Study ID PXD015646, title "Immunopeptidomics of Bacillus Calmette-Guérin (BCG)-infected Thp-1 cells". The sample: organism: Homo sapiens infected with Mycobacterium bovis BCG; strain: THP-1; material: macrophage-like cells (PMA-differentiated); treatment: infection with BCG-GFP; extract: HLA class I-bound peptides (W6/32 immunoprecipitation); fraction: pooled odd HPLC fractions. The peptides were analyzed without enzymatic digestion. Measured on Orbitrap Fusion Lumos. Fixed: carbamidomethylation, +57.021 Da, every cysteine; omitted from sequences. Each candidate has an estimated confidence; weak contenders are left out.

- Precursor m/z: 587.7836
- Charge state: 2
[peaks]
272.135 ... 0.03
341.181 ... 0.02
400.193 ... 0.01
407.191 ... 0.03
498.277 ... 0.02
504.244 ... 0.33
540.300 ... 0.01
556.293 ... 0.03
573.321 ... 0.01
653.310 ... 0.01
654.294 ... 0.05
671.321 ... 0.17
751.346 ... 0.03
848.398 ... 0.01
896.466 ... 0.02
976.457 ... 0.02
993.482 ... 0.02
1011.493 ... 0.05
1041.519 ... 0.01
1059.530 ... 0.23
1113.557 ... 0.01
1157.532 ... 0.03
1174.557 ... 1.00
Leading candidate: DQRRDPPQY
ID confidence: 99%
Other possibilities: none found
Mods: none; Theoretical neutral mass: 1173.5527 Da; Share of listed intensity explained: 93%; Cleavages seen: 6 of 8; Observed mass: 1173.553 Da; Order not shown by the fragments: Q2-R3, P7-Q8
Peak assignments:
m/z 272.135: int. RD
m/z 400.193: b3
m/z 407.191: y3
m/z 504.244: y4
m/z 556.293: b4
m/z 653.310: b5-H2O
m/z 654.294: b5-NH3
m/z 671.321: b5
m/z 751.346: b6-NH3
m/z 848.398: b7-NH3
m/z 976.457: b8-NH3
m/z 993.482: b8
m/z 1041.519: y8-H2O
m/z 1059.530: y8
m/z 1174.557: precursor